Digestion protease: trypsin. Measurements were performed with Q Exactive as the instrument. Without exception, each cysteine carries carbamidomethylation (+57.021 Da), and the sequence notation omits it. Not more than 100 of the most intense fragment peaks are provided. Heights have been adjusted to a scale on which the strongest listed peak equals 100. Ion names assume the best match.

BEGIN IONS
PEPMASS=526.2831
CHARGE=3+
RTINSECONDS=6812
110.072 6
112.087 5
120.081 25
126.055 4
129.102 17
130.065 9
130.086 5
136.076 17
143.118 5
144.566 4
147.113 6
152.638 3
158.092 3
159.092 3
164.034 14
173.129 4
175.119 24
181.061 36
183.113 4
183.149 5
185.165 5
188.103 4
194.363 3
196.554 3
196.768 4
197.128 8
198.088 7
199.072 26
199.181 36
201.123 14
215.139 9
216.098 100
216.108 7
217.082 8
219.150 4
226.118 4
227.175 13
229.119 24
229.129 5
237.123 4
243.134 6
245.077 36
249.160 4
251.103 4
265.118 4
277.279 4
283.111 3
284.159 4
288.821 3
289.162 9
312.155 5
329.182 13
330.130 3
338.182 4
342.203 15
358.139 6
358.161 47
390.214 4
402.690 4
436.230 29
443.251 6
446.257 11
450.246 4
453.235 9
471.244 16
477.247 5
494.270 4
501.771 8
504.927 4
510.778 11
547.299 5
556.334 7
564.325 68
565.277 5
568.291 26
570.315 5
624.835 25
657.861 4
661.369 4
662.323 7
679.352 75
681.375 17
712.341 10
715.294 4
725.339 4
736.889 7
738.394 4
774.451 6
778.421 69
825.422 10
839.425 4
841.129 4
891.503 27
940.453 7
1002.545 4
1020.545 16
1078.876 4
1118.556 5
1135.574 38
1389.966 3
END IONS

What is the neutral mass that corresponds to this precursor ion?
The value is 1575.827 Da, the product of (m/z − 1.00728) and 3.

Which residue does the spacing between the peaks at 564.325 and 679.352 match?
Here the gap is 115.027, a match for aspartate (D) with its residue mass of 115.027.

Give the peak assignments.
y1 (175.12) | y2 (289.16) | y3 (436.23) | y4 (564.33) | y5 (679.35) | y6 (778.42) | y7 (891.50) | y7++ (446.26) | y8 (1020.55) | y8++ (510.78) | y9 (1135.57) | y9++ (568.29) | y10++ (624.84) | y11++ (681.38) | b2 (216.10) | b3 (329.18) | y1-NH3 (158.09) | y4-NH3 (547.30) | y5-NH3 (662.32) | y8-H2O (1002.55) | y8-H2O++ (501.77) | y9-NH3 (1118.56) | y12-NH3++ (736.89) | b2-H2O (198.09) | b2-NH3 (199.07) | b3-NH3 (312.16) | a2 (188.10) | int. LL-CO (199.18) | int. LD-CO (201.12) | int. EL-CO (215.14) | int. DE-CO (217.08) | int. LL (227.18) | int. LD (229.12) | int. EL (243.13) | int. DE (245.08) | int. LLD (342.20) | int. LDE (358.16) | int. KFN (390.21) | int. LLDE (471.24) | imm. R-NH3 (112.09) | imm. F (120.08)

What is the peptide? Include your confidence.
SQLLDELVDKFNR (prob. 0.99)

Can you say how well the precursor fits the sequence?
Calculated m/z: 526.2825; error: +1.1 ppm.